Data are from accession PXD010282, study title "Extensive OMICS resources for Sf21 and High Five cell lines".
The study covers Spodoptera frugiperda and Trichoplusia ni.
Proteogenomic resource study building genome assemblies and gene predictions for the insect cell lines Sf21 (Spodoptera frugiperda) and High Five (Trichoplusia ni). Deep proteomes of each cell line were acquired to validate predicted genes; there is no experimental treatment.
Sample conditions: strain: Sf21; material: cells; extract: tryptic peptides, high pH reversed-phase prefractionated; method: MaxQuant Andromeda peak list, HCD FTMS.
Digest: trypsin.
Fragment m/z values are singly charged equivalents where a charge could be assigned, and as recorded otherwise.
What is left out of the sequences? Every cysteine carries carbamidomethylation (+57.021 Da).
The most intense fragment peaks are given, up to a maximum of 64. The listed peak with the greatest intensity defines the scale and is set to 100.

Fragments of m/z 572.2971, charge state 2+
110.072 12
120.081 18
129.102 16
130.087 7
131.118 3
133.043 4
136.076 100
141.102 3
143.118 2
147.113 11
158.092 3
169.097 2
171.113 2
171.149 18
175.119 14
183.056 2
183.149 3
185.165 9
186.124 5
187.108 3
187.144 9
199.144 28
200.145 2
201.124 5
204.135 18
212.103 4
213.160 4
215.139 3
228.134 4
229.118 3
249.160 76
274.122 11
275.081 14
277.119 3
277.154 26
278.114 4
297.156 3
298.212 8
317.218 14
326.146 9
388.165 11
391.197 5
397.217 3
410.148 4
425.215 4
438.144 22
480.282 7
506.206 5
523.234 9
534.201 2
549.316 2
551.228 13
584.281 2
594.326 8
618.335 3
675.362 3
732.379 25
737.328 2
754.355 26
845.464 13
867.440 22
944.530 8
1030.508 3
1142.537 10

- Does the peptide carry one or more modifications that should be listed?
  No, none.

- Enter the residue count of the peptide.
  The peptide is 9 residues long.

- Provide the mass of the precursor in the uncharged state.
  It comes to 1142.580 Da, via (m/z − 1.00728) × 2.

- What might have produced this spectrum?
    LYICNYLGK, probability 99%

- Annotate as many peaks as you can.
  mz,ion
129.102,y1-H2O
130.087,y1-NH3
133.043,immonium C(cam)
136.076,immonium Y
143.118,internal LG-CO
147.113,y1
171.113,internal LG
186.124,y2-H2O
187.108,y2-NH3
204.135,y2
249.160,a2
274.122,internal IC
275.081,internal CN
277.154,b2
278.114,internal NY
317.218,y3
388.165,internal ICN
391.197,internal NYL
438.144,internal CNY
480.282,y4
551.228,internal YICN
594.326,y5
737.328,y6-NH3
754.355,y6
867.440,y7
1030.508,y8

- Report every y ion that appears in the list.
  y1, y2, y3, y4, y5, y6, y7 and y8.

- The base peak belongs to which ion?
  m/z 136.076 = immonium Y; the immonium ion of tyrosine.

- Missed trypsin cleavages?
  It has none.

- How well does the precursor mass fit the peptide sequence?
  Referenced to the computed m/z of 572.2970, the error is +0.2 ppm.